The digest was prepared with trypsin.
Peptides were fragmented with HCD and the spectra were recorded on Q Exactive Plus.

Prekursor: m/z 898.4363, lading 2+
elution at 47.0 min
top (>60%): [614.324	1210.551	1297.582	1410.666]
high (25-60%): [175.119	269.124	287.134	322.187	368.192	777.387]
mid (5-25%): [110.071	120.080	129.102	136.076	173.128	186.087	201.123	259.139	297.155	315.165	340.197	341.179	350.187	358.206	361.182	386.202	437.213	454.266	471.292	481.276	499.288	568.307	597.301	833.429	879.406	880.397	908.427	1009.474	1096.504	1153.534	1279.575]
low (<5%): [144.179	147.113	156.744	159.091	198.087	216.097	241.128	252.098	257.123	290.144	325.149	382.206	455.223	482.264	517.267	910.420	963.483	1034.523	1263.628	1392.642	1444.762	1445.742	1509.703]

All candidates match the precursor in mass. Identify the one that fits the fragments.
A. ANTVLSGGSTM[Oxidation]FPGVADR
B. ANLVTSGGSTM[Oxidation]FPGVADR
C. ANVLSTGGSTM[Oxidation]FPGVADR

The answer is A. b and y ions matched: 16 for A, 14 for B and 12 for C.

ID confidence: 98%
Peak annotations: 120.080: immonium F | 173.128: internal TV-CO | 175.119: y1 | 186.087: b2 | 198.087: internal NT-H2O | 201.123: internal TV | 216.097: internal NT | 259.139: a3 | 269.124: b3-H2O | 287.134: b3 | 290.144: y2 | 297.155: internal NTV-H2O | 315.165: internal NTV | 358.206: a4 | 361.182: y3 | 368.192: b4-H2O | 386.202: b4 | 471.292: a5 | 481.276: b5-H2O | 482.264: b5-NH3 | 499.288: b5 | 517.267: y5 | 568.307: b6-H2O | 597.301: y6-NH3 | 614.324: y6 | 908.427: y8 | 1009.474: y9 | 1096.504: y10 | 1153.534: y11 | 1210.551: y12 | 1297.582: y13 | 1392.642: y14-H2O | 1410.666: y14 | 1445.742: y15-CH4SO